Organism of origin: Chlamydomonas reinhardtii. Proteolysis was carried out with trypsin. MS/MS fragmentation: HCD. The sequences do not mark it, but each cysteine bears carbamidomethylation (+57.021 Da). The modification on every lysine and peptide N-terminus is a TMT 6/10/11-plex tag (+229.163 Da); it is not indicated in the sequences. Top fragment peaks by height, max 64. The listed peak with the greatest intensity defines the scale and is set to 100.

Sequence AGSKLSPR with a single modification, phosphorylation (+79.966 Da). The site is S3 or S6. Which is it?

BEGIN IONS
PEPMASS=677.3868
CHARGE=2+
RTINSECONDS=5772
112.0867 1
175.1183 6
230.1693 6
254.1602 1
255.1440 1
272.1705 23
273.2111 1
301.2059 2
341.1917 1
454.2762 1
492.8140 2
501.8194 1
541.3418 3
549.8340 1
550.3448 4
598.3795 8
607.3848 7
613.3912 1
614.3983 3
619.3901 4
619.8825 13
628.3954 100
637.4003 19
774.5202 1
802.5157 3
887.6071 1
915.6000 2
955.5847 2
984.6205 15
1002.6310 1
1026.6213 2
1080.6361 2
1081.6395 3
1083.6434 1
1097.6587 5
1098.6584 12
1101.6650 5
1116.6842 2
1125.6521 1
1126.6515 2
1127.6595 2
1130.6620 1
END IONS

Localization to S6 is in line with b4 at 802.5157 and b5 at 915.6000; localization to S3 is not. The site is S6: AGSKLS[Phospho]PR.

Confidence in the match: very strong, 99%
Fragment assignments: 175.12 (y1); 272.17 (y2); 301.21 (b1); 802.52 (b4); 915.60 (b5); 254.16 (y2-H2O); 255.14 (y2-NH3); 341.19 (y3-H3PO4); 454.28 (y4-H3PO4); 955.58 (y7-H3PO4); 984.62 (b6-H3PO4); 492.81 (b6-H3PO4^2+); 541.34 (b7-H3PO4^2+); 273.21 (a1); 774.52 (a4); 887.61 (a5); 628.40 (precursor-H3PO4^2+); 112.09 (imm(R-NH3)); 230.17 (tag ion)